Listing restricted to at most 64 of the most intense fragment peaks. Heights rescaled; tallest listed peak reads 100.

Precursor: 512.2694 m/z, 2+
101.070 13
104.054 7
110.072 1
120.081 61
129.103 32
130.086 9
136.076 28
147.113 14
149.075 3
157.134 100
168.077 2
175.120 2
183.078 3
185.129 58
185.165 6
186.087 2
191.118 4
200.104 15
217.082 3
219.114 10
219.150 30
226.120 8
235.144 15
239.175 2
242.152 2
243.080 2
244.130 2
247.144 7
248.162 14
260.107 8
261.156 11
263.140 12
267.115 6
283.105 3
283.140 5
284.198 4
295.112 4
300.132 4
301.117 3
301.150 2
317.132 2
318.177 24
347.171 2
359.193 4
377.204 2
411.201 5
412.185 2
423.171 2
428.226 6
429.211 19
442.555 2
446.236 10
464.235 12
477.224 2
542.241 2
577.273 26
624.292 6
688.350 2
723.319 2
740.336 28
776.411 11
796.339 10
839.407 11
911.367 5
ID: ALVYMQGNK
Probability correct: 99%
Modified residues: none
Elemental formula: C45H74N12O13S
Calculated monoisotopic mass: 1022.5219 Da
Error: +2.3 ppm
Share of listed intensity explained: 65%
Source protein: Uridine phosphorylase (udp, A0A0B7GXK4)
Residues: 2-10
Neutral mass: 1022.524 Da
Residues whose order the peaks leave open: A1-L2
Marked peaks: 157.13 is a2, 185.13 is b2, 129.10 is y1-H2O, 136.08 is imm. Y, 740.34 is y6, 577.27 is y5, 318.18 is y3, 429.21 is y4-NH3, 235.14 is int. VY-CO, 147.11 is y1, 101.07 is imm. Q, 263.14 is int. VY, 261.16 is y2, 839.41 is y7, 446.24 is y4, 130.09 is y1-NH3, 260.11 is int. MQ, 104.05 is imm. M, 267.12 is int. YM-CO, 428.23 is y4-H2O, 284.20 is b3, 295.11 is int. YM, 300.13 is int. QGN, 186.09 is int. QG, 688.35 is b6-H2O, 244.13 is y2-NH3, 301.15 is y3-NH3, 423.17 is int. YMQ, 723.32 is y6-NH3

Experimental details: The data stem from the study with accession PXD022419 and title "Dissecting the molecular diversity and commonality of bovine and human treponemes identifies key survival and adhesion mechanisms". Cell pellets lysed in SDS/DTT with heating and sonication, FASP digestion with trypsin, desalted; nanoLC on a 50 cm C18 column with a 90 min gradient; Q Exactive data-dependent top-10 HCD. Conditions of this sample: material: cell pellet. The sample was digested using trypsin. Data were collected on Q Exactive.